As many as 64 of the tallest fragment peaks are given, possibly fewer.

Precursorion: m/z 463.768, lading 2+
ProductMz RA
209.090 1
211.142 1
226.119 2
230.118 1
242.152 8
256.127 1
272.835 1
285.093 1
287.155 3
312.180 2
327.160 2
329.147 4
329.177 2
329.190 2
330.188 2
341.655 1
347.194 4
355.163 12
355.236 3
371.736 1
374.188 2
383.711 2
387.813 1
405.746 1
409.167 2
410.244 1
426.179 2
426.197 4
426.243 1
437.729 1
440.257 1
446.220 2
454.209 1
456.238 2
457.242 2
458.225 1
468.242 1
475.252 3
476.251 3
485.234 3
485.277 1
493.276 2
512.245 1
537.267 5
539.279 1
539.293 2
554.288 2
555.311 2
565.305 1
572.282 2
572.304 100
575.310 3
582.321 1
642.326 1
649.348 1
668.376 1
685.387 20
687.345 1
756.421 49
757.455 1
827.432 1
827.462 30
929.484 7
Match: VAALPQEAK (99%)
Formula: C41H71N11O13; Calculated monoisotopic mass: 925.5233 Da; Matched intensity: 76%; Residues the ladder does not order: E7-K9
Interpreted peaks:
226.119: internal PQ
242.152: b3
329.147: internal QEA
329.177: y3-H2O
347.194: y3
355.163: internal PQE
355.236: b4
426.197: internal PQEA
457.242: y4-H2O
458.225: y4-NH3
468.242: internal LPQE
475.252: y4
554.288: y5-H2O
572.304: y5
685.387: y6
756.421: y7
827.462: y8

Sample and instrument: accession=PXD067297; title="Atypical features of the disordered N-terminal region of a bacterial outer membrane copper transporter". Biological source: Caulobacter vibrioides NA1000. Sample details: strain: NA1000; medium: PYE. Peptides were generated by digestion with trypsin. MS used: timsTOF Pro.